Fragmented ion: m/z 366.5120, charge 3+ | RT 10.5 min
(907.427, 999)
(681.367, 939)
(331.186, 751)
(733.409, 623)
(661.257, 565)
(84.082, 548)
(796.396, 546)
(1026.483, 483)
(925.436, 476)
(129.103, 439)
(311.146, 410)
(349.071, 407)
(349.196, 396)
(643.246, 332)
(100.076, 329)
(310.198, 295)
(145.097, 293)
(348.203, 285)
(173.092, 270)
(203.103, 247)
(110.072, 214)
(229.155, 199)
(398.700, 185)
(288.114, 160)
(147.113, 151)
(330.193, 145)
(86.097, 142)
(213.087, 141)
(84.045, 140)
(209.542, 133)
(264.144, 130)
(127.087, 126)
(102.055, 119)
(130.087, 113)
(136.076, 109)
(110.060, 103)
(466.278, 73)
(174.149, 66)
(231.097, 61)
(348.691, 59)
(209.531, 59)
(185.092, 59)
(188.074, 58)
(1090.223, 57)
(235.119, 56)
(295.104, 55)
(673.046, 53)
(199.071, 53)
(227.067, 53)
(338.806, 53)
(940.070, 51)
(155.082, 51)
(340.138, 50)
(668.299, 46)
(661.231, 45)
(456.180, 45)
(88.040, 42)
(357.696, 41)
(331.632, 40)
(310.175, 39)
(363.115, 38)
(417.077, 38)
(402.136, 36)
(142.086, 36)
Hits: {"ATEDSQRYK": 0.99}
Formula: C45H72N14O18; Calculated monoisotopic mass: 1096.5149 Da; Precursor error: -0.7 ppm; Explained intensity: 45%; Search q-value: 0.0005; Protein's organism: Homo sapiens; Order taken from the database: S5-Q6
Matched peaks: y1 at 147.113, y2 at 310.175, y3 at 466.278, y5 at 681.367, y6 at 796.396, y6^2 at 398.700, y7 at 925.436, y8 at 1026.483, b2 at 173.092, y1-18 at 129.103, y1-17 at 130.087, y7-18 at 907.427, b2-18 at 155.082, a2 at 145.097, imm E-18 at 84.045, imm K-17 at 84.082, imm D at 88.040, imm E at 102.055, imm Y at 136.076

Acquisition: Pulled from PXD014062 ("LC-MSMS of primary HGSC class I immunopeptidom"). Source species: Homo sapiens. Recorded for this sample: material: ovarian tumor tissue; clinical group: high-grade serous ovarian carcinoma; extract: MHC class I immunoprecipitated peptides (W6/32). The experiment did not involve protease digestion of the sample. These spectra were measured on Q Exactive HF.